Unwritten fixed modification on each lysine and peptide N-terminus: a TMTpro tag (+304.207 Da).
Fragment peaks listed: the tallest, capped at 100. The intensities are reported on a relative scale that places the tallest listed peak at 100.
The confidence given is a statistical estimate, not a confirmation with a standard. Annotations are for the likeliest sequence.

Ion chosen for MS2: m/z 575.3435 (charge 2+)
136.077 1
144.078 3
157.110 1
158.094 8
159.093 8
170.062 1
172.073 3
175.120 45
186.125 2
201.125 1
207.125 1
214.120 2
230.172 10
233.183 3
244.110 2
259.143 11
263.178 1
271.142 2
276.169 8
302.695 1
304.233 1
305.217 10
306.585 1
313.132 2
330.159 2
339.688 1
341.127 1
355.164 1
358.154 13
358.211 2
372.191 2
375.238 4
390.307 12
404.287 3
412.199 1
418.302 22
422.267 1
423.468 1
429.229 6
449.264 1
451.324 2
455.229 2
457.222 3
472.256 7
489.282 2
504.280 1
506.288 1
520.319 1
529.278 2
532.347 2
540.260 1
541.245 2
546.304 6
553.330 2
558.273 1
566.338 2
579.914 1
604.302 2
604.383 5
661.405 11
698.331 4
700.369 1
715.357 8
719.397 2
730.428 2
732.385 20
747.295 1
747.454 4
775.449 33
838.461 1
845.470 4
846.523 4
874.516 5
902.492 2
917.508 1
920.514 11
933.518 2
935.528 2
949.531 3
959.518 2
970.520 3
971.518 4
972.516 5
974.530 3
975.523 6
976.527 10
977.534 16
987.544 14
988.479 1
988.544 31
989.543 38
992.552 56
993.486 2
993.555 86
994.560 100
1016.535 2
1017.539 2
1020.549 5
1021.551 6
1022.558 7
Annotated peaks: y1 175.12, y2 276.17, y3 375.24, y4 489.28, y5 546.30, y6 732.39, b1 418.30, b2 604.38, b3 661.41, b4 775.45, b5 874.52, y1-H2O 157.11, y1-NH3 158.09, y2-NH3 259.14, y3-NH3 358.21, y4-NH3 472.26, y5-NH3 529.28, y6-NH3 715.36, a1 390.31, a4 747.45, a5 846.52, precursor-H2O++ 566.34, int(GNV) 271.14, int(WGN) 358.15, int(GNVT) 372.19, int(WGNV) 457.22, immonium W 159.09, intact tag 305.22
Candidate peptides:
  IWGNVTR [secure]
PTMs: only the fixed ones; Calculated monoisotopic mass: 1148.6627 Da; Precursor error: +8.5 ppm; Explained intensity: 34%; Bonds covered: 6 of 6; Species: Mus musculus; Precursor neutral mass: 1148.672 Da; Order not fixed by the main ion series: none

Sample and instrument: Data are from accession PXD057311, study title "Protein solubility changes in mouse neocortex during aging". Sample organism: Mus musculus. Peptides were produced with trypsin as the protease. The measurements used Orbitrap Exploris 480 as the mass spectrometer and HCD for fragmentation.